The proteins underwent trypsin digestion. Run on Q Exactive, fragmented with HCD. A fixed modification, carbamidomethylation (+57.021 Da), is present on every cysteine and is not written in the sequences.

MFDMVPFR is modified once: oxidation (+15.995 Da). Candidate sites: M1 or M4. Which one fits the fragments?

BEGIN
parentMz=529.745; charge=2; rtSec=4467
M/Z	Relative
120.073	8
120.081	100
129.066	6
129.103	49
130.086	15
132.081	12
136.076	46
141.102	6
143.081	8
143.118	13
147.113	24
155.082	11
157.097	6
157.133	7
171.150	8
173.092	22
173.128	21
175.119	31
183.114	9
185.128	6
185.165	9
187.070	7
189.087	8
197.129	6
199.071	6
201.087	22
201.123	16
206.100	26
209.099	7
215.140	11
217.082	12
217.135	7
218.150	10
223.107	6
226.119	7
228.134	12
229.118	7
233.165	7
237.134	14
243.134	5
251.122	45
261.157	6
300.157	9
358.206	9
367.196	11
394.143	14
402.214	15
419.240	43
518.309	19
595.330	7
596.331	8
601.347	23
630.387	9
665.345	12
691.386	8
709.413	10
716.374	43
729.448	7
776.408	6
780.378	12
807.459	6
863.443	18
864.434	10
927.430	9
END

Modification at M4 explains b3 at 394.143, y5 at 665.345 and y6 at 780.378; modification at M1 does not. The residue carrying it is M4: MFDM[+15.9949]VPFR.

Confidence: 99%
Identified fragments:
imm. F 120.081
y1 175.119
a2 251.122
b3 394.143
y3-NH3 402.214
y3 419.240
y4 518.309
y5-CH4SO 601.347
y5 665.345
y6-CH4SO 716.374
y6 780.378
y7-CH4SO 863.443